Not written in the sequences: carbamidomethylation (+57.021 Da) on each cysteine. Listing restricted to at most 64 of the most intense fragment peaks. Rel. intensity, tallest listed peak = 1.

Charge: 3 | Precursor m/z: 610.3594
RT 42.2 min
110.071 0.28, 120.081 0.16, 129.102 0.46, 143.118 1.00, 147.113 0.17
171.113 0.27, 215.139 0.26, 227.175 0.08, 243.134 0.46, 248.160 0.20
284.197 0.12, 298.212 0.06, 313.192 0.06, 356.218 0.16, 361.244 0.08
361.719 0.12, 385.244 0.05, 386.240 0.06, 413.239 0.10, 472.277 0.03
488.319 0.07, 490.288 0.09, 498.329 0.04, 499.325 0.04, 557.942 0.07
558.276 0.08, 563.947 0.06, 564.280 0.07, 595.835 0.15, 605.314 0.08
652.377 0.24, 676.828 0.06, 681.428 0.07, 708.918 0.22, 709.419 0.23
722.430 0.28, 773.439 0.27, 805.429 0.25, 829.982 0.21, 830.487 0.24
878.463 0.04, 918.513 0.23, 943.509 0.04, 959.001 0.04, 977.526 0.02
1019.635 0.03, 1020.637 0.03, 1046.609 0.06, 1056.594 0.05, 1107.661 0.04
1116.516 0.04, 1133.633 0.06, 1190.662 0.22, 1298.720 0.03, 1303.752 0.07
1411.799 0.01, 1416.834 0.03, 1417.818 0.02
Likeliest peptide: GIIELLGSKLSLDELTK, 0.99
PTMs: none
Molecular formula: C82H145N19O27
Precursor error: +0.3 ppm
Cleavages seen: 14 of 16
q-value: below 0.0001
Residues whose order the peaks leave open: G1-I2, S11-L12
Assigned peaks:
110.071 0.28 <unknown>, 120.081 0.16 <unknown>, 129.102 0.46 <y(1)-H2O>, 143.118 1.00 <a(2)>, 147.113 0.17 <y(1)>
171.113 0.27 <b(2)>, 215.139 0.26 <int LT>, 227.175 0.08 <int II>, 243.134 0.46 <int IE>, 248.160 0.20 <y(2)>
284.197 0.12 <b(3)>, 298.212 0.06 <unknown>, 313.192 0.06 <unknown>, 356.218 0.16 <int IIE>, 361.244 0.08 <y(3)>
361.719 0.12 <unknown>, 385.244 0.05 <a(4)>, 386.240 0.06 <int LGSK>, 413.239 0.10 <b(4)>, 472.277 0.03 <y(4)-H2O>
488.319 0.07 <unknown>, 490.288 0.09 <y(4)>, 498.329 0.04 <unknown>, 499.325 0.04 <unknown>, 557.942 0.07 <unknown>
558.276 0.08 <unknown>, 563.947 0.06 <unknown>, 564.280 0.07 <unknown>, 595.835 0.15 <y(11)++>, 605.314 0.08 <y(5)>
652.377 0.24 <y(12)++>, 676.828 0.06 <unknown>, 681.428 0.07 <unknown>, 708.918 0.22 <y(13)++>, 709.419 0.23 <y(13)++ M+1>
722.430 0.28 <unknown>, 773.439 0.27 <y(14)++>, 805.429 0.25 <y(7)>, 829.982 0.21 <y(15)++>, 830.487 0.24 <y(15)++ M+1>
878.463 0.04 <unknown>, 918.513 0.23 <y(8)>, 943.509 0.04 <unknown>, 959.001 0.04 <unknown>, 977.526 0.02 <unknown>
1019.635 0.03 <unknown>, 1020.637 0.03 <unknown>, 1046.609 0.06 <y(9)>, 1056.594 0.05 <unknown>, 1107.661 0.04 <unknown>
1116.516 0.04 <unknown>, 1133.633 0.06 <y(10)>, 1190.662 0.22 <y(11)>, 1298.720 0.03 <unknown>, 1303.752 0.07 <y(12)>
1411.799 0.01 <unknown>, 1416.834 0.03 <y(13)>, 1417.818 0.02 <unknown>

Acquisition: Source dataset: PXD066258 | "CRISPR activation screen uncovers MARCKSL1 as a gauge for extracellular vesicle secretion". The biological source of the sample is Homo sapiens. TurboID streptavidin pull-down gel bands; reduction, alkylation, in-gel trypsin digestion. Proteins were cut into peptides with trypsin. Fragmentation | HCD.